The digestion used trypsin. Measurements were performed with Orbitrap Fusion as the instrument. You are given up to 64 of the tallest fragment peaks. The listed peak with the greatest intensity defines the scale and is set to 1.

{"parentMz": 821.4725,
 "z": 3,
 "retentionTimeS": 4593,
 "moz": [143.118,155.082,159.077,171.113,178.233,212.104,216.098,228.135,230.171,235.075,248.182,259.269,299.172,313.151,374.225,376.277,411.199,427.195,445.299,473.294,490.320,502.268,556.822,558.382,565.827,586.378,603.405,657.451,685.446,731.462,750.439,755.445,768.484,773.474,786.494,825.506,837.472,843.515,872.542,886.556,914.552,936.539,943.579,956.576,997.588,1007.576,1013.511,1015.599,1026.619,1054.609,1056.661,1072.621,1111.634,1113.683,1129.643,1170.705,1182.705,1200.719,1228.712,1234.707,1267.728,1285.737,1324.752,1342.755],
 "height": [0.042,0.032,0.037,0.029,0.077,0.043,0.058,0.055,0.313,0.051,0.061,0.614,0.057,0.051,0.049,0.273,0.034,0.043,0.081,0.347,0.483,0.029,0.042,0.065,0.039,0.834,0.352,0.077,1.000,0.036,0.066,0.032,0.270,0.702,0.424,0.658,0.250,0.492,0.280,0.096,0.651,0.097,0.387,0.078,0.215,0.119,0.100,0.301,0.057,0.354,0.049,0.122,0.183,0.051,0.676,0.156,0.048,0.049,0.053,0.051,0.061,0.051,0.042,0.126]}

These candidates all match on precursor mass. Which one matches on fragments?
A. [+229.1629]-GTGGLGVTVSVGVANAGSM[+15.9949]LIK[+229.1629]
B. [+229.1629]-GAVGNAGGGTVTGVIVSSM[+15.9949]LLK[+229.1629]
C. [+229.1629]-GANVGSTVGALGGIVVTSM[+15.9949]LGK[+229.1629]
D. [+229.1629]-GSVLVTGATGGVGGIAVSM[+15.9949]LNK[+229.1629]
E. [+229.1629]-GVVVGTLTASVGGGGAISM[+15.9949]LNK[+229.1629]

Answer: D

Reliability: firm
Assigned peaks: 376.277 = y1, 490.320 = y2, 603.405 = y3, 750.439 = y4, 837.472 = y5, 936.539 = y6, 1007.576 = y7, 1234.707 = y10, 374.225 = b2, 473.294 = b3, 586.378 = b4, 685.446 = b5, 786.494 = b6, 843.515 = b7, 914.552 = b8, 1015.599 = b9, 1072.621 = b10, 1129.643 = b11, 1228.712 = b12, 1285.737 = b13, 1342.755 = b14, 773.474 = y5-CH4SO, 872.542 = y6-CH4SO, 943.579 = y7-CH4SO, 1056.661 = y8-CH4SO, 1113.683 = y9-CH4SO, 1170.705 = y10-CH4SO, 768.484 = b6-H2O, 825.506 = b7-H2O, 997.588 = b9-H2O, 1054.609 = b10-H2O, 1111.634 = b11-H2O, 1267.728 = b13-H2O, 1324.752 = b14-H2O, 445.299 = a3, 558.382 = a4, 657.451 = a5, 886.556 = a8, 1200.719 = a12, 143.118 = internal GI-CO, 159.077 = internal TG, 171.113 = internal GI, 216.098 = internal TGG, 228.135 = internal LN, 235.075 = internal SM[+15.9949], 299.172 = internal GGIA, 230.171 = intact tag